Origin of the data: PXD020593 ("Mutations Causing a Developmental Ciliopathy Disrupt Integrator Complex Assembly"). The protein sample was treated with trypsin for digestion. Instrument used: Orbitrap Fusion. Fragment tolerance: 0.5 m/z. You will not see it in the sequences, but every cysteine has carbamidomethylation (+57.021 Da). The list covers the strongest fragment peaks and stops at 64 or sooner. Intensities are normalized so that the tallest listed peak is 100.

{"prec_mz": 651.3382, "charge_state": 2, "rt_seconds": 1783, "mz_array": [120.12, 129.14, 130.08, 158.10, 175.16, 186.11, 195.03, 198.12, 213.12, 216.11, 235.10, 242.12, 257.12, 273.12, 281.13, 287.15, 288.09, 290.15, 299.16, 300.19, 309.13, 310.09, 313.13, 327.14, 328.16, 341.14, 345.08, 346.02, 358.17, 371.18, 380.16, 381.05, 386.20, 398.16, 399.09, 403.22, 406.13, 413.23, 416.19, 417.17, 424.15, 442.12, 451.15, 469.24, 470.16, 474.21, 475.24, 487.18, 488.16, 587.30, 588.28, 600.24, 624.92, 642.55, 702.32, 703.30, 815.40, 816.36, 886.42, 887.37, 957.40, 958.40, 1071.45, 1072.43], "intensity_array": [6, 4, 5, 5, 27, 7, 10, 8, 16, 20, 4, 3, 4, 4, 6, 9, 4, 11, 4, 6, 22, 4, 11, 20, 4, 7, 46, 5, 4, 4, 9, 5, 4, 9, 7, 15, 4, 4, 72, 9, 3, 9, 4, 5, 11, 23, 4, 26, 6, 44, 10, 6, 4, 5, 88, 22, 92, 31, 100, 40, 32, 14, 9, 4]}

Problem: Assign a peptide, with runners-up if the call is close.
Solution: {"[Acetyl]-STNAAIDLALDR": 0.99}

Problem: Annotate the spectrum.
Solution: b1 (130.08), y1-NH3 (158.10), y1 (175.16), b2-H2O (213.12), y2-NH3 (273.12), y2 (290.15), b3-H2O (327.14), b3 (345.08), y3-NH3 (386.20), b4-H2O (398.16), y3 (403.22), b4 (416.19), b4 13C (417.17), b5-H2O (469.24), b5-NH3 (470.16), y4 (474.21), y4 13C (475.24), b5 (487.18), b5 13C (488.16), y5 (587.30), y5 13C (588.28), b6 (600.24), y6 (702.32), y6 13C (703.30), y7 (815.40), y7 13C (816.36), y8 (886.42), y8 13C (887.37), y9 (957.40), y9 13C (958.40), y10 (1071.45), y10 13C (1072.43)

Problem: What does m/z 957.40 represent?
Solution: The ion at m/z 957.40 is y9, corresponding to the last 9 residues (AAIDLALDR), charge 1+.